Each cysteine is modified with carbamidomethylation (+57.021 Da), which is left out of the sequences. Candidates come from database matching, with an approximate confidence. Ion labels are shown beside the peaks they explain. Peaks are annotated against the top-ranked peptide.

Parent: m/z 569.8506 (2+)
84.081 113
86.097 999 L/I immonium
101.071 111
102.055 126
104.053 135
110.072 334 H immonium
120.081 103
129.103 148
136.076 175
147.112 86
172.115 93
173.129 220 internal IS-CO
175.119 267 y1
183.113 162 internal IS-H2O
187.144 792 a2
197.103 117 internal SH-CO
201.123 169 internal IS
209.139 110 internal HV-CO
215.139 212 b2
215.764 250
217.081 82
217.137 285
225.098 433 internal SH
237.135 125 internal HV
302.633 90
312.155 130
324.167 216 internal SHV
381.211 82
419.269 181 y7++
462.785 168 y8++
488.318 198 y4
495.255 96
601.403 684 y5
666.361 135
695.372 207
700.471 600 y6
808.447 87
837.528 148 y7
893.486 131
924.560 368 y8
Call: TISHVIISLR, probability 99%
Modifications: none
Theoretical neutral mass: 1137.6870 Da
Precursor error: -0.3 ppm
Protein: RuvB-like helicase (EmuJ_000851100, A0A068YF01)
Species: Echinococcus multilocularis
Order not shown by the fragments: T1-I2, I7-L9

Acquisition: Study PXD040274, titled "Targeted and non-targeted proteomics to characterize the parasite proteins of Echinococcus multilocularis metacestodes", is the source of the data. The biological source of the sample is Echinococcus multilocularis. Sample details: material: metacestode vesicle tissue; method: nanoLC C18, Q Exactive, data-dependent label-free. The protease here was trypsin. Fragmentation type: HCD.